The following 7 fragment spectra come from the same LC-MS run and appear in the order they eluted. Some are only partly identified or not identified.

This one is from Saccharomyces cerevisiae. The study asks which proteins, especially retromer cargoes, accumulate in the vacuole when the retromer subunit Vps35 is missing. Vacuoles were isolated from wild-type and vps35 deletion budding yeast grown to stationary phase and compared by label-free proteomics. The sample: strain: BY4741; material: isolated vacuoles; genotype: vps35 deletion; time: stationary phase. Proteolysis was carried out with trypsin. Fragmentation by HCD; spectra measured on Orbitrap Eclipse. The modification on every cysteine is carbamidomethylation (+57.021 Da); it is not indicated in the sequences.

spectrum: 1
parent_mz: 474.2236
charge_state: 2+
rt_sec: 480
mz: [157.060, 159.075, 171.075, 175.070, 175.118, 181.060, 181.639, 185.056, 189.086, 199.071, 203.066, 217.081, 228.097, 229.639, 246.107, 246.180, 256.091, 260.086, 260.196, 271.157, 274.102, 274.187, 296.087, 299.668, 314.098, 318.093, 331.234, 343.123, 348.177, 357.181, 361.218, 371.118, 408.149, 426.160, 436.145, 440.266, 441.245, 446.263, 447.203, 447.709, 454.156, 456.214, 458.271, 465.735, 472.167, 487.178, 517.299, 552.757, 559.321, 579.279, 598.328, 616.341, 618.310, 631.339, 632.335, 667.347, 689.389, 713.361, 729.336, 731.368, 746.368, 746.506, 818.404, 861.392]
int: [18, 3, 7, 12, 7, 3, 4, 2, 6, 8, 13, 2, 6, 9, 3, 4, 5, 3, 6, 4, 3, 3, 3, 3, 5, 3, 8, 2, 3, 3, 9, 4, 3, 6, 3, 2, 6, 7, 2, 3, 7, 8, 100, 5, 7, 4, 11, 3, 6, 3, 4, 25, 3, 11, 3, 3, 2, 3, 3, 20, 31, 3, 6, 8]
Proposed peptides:
1) ESDGTPSVR [0.99]
Explained intensity: 53%; Cleavages seen: 8 of 8; From protein: Vacuolar morphogenesis protein 7 (VAM7, P32912); Location: 156-164
What each peak is: 159.08: int(GT) | 175.12: y1 | 189.09: a2 | 199.07: b2-H2O | 217.08: b2 | 229.64: y4++ | 256.09: int(DGT-H2O) | 260.09: int(SDG) | 271.16: y5-H2O++ | 274.10: int(DGT) | 274.19: y2 | 299.67: y6-H2O++ | 314.10: b3-H2O | 357.18: y7-H2O++ | 361.22: y3 | 371.12: b4-H2O | 440.27: y4-H2O | 441.25: y4-NH3 | 458.27: y4 | 472.17: b5-H2O | 559.32: y5 | 598.33: y6-H2O | 616.34: y6 | 713.36: y7-H2O | 731.37: y7 | 818.40: y8
Another precursor seems to contribute: SDDNADALK/2 at m/z 474.72, with 203.07: b2 | 260.20: y2 | 318.09: b3 | 331.23: y3 | 446.26: y4 | 517.30: y5 | 631.34: y6 | 746.37: y7 | 861.39: y8

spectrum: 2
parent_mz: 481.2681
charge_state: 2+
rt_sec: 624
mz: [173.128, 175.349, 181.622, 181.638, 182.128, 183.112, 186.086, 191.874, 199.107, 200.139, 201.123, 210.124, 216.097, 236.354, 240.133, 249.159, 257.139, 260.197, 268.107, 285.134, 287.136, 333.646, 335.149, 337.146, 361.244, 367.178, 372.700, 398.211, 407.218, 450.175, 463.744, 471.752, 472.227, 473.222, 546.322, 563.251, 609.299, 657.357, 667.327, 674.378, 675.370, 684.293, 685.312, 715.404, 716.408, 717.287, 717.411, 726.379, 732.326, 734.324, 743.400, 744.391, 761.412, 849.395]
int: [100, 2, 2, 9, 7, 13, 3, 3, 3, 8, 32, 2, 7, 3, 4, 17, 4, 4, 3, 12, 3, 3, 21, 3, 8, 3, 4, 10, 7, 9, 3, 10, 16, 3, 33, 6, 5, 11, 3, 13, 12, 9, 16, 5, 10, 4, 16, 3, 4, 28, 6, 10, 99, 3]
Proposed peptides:
1) SLSQGQTLK [0.99]
Explained intensity: 57%; Cleavages seen: 5 of 8; From protein: Nitrogen permease regulator 2 (NPR2, P39923); Location: 444-452
What each peak is: 173.13: a2 | 183.11: b2-H2O | 186.09: int(QG) | 201.12: b2 | 216.10: int(SQ) | 260.20: y2 | 287.14: int(GQT) | 361.24: y3 | 372.70: y7-NH3++ | 546.32: y5 | 657.36: y6-NH3 | 674.38: y6 | 685.31: b7-NH3 | 743.40: y7-H2O | 744.39: y7-NH3 | 761.41: y7

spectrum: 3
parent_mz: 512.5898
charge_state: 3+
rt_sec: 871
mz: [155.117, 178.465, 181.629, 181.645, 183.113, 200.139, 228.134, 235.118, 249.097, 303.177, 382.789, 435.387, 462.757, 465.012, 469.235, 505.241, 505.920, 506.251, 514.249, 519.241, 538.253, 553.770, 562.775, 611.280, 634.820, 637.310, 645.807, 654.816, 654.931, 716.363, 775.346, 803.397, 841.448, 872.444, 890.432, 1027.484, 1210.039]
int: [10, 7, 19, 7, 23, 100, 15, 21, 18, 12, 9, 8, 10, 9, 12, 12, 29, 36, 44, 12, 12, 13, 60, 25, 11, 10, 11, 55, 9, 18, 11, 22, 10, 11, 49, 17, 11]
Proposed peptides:
1) NNILFNSPFNEAR [0.55]
What each peak is: 716.36: b6 | 803.40: b7

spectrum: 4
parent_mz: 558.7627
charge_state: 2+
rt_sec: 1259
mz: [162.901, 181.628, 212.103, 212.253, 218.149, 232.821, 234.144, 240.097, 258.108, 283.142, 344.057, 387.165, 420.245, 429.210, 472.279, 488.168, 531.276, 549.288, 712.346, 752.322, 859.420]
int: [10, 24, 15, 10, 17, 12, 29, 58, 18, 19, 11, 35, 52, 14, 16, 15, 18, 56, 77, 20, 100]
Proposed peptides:
1) EQFYESVSK [0.99]
Explained intensity: 71%; Cleavages seen: 5 of 8; From protein: Transcription factor tau 138 kDa subunit (TFC3, P34111); Location: 574-582
What each peak is: 234.14: y2 | 240.10: b2-H2O | 258.11: b2 | 387.17: b3-H2O | 420.25: y4 | 531.28: y5-H2O | 549.29: y5 | 712.35: y6 | 859.42: y7

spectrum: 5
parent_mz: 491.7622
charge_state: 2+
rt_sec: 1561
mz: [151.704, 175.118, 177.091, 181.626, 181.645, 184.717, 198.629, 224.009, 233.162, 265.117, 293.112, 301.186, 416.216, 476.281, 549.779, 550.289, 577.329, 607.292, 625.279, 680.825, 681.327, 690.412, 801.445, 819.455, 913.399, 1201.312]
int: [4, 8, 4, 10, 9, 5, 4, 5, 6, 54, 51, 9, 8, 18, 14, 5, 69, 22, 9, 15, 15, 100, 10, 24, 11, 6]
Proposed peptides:
1) YEITSTLR [0.99]
Explained intensity: 68%; Cleavages seen: 5 of 7; From protein: DnaJ-like protein 1 (DJP1, P40564); Location: 364-371
What each peak is: 175.12: y1 | 265.12: a2 | 293.11: b2 | 476.28: y4 | 577.33: y5 | 690.41: y6 | 801.45: y7-H2O | 819.46: y7

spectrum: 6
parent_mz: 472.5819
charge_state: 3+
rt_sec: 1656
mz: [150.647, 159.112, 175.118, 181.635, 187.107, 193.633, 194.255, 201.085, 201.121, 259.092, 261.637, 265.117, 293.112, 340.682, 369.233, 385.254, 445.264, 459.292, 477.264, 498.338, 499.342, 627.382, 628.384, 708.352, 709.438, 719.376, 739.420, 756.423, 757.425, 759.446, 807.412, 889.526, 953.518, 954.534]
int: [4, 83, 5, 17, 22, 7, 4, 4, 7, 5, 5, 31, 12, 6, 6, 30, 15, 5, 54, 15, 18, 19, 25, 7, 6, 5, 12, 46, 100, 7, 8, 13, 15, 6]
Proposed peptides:
1) YEAVPM(ox)LHNVVK [0.90]
Explained intensity: 24%; Cleavages seen: 4 of 11; From protein: Alpha-mannosidase (AMS1, P22855); Location: 640-651
What each peak is: 265.12: a2 | 293.11: b2 | 445.26: y8-CH4SO++ | 459.29: y4 | 477.26: y8++ | 709.44: y6 | 889.53: y8-CH4SO | 953.52: y8

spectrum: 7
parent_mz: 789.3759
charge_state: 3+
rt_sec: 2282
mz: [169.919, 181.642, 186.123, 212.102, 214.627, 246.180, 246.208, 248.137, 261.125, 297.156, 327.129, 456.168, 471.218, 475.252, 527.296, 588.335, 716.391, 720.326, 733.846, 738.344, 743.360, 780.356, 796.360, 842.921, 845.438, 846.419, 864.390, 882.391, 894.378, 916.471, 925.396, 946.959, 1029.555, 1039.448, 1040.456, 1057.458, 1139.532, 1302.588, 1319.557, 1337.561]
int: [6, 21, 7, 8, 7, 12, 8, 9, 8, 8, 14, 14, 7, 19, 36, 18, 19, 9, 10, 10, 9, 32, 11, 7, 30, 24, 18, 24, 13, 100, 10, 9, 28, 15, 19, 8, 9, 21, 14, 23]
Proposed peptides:
1) EGKPYYGSPNDEIAEQINDVK [0.90]
Explained intensity: 57%; Cleavages seen: 9 of 20; From protein: DNA topoisomerase 2 (TOP2, P06786); Location: 1063-1083
What each peak is: 186.12: int(GK) | 212.10: int(PN) | 246.18: y2 | 297.16: b3-H2O | 327.13: int(PND) | 456.17: int(PNDE) | 471.22: int(QIND) | 475.25: y4 | 588.34: y5 | 716.39: y6 | 720.33: b6-H2O | 738.34: b6 | 845.44: y7 | 864.39: b8-H2O | 882.39: b8 | 916.47: y8 | 1029.56: y9 | 1319.56: b12-H2O | 1337.56: b12